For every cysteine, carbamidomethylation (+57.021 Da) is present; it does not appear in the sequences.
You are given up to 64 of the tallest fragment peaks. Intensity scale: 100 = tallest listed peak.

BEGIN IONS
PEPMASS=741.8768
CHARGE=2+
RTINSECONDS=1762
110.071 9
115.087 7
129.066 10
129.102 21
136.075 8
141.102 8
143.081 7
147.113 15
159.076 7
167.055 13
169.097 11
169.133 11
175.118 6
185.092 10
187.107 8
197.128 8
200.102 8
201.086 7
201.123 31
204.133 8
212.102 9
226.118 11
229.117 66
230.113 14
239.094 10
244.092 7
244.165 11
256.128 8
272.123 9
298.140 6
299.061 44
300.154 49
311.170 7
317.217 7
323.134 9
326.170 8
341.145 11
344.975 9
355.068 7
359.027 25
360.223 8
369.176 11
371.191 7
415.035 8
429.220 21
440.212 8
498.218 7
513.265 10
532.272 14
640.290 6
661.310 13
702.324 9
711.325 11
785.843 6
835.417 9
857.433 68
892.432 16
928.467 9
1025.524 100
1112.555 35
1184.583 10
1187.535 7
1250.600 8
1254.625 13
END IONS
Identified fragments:
  147.113 y1
  360.223 y4
  532.272 y6
  661.310 y7
  857.433 y9
  429.220 y9++
  928.467 y10
  1025.524 y11
  513.265 y11++
  1112.555 y12
  1254.625 y14
  229.117 b2
  300.154 b3
  371.191 b4
  129.102 y1-H2O
  440.212 b5-H2O
  201.123 a2
  115.087 internal AA-CO
  141.102 internal PA-CO
  143.081 internal AA
  159.076 internal AS
  169.097 internal PA
  169.133 internal PV-CO
  185.092 internal SP
  197.128 internal PV
  201.086 internal EA
  212.102 internal AAS-H2O
  230.113 internal AAS
  244.092 internal GDA
  256.128 internal ASP
  272.123 internal EAA
  326.170 internal PVE
  498.218 internal PVEGD
ID: VEAASPAPVEGDAAAK (prob. 99%)
Modified residues: none
Chemical formula: C63H103N17O24
Theoretical neutral mass: 1481.7362 Da
Mass error: +1.9 ppm
Intensity explained: 65%
Bonds covered: 10 of 15
Source protein: Myristoylated alanine-rich C-kinase substrate (marcksa, A0A671UES0)
Species: Sparus aurata
Measured neutral mass: 1481.739 Da

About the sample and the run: Species of origin: Sparus aurata. Conditions of this sample: material: skin mucus; treatment: hypoxia. The digesting enzyme was trypsin. The instrument was Q Exactive.